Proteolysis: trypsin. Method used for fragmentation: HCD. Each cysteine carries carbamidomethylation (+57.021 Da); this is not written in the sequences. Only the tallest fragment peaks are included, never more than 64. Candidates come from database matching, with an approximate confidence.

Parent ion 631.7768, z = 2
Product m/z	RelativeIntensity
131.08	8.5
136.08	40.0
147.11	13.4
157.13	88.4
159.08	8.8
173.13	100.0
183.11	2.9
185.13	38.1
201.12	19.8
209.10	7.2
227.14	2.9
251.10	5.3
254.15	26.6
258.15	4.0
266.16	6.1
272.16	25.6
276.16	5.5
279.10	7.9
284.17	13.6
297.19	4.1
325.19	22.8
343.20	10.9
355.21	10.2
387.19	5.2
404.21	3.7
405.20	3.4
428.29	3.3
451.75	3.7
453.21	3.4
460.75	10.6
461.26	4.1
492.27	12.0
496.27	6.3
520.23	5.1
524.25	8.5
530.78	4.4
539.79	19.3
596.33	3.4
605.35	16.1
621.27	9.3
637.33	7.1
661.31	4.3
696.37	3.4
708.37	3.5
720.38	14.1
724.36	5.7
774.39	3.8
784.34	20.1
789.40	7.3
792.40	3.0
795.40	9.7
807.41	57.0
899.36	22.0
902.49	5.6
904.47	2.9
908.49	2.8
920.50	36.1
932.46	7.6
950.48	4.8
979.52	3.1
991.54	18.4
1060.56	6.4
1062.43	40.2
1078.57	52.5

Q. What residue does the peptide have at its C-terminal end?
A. That is lysine (K).

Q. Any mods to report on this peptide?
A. No modification to report.

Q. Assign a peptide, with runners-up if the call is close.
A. SIYDYTDEEK (prob. 99%)

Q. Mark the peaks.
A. 136.08 (Imm-Y); 147.11 (y1); 173.13 (a2); 183.11 (b2-H2O); 201.12 (b2); 258.15 (y2-H2O); 276.16 (y2); 387.19 (y3-H2O); 405.20 (y3); 520.23 (y4); 621.27 (y5); 784.34 (y6); 899.36 (y7); 1062.43 (y8)